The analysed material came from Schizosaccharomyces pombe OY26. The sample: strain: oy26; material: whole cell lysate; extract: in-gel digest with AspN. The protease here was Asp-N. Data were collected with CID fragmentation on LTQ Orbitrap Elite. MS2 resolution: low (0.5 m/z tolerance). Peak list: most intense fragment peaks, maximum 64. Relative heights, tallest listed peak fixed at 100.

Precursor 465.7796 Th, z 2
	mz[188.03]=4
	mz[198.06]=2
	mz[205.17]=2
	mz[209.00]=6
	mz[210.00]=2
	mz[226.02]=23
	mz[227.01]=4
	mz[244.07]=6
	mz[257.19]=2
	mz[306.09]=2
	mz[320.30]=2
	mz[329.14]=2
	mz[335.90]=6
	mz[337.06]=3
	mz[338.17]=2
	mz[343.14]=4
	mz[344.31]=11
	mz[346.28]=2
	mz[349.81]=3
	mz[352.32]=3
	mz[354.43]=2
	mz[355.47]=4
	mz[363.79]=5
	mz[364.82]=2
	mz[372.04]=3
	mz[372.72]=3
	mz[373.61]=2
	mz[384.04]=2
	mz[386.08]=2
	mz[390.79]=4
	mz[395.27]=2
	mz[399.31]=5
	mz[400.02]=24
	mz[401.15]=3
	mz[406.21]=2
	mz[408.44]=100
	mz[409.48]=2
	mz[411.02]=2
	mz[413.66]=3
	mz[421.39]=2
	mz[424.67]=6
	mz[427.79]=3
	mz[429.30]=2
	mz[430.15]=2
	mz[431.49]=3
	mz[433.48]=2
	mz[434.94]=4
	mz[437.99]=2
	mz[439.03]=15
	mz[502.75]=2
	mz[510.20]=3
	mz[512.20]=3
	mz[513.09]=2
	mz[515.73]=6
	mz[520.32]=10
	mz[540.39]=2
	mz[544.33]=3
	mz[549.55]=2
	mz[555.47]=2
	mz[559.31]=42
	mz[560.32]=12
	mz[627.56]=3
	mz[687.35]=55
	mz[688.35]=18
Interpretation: DKKVRVW
Confidence: 99%
PTMs: none; Elemental formula: C43H71N13O10; Calculated monoisotopic mass: 929.5447 Da; Matched intensity: 58%; Cleavages seen: 3 of 6; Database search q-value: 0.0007; Source protein: Coronin-like protein crn1 (crn1, O13923); Protein positions: 197-203; Species: Schizosaccharomyces pombe; Measured neutral mass: 929.545 Da
Assigned peaks: b2-H2O 226.02, b2 244.07, a3 or y5 2+ 344.31, b3 372.04, y6 2+ 408.44, y4 559.31, y4 13C 560.32, y5 687.35, y5 13C 688.35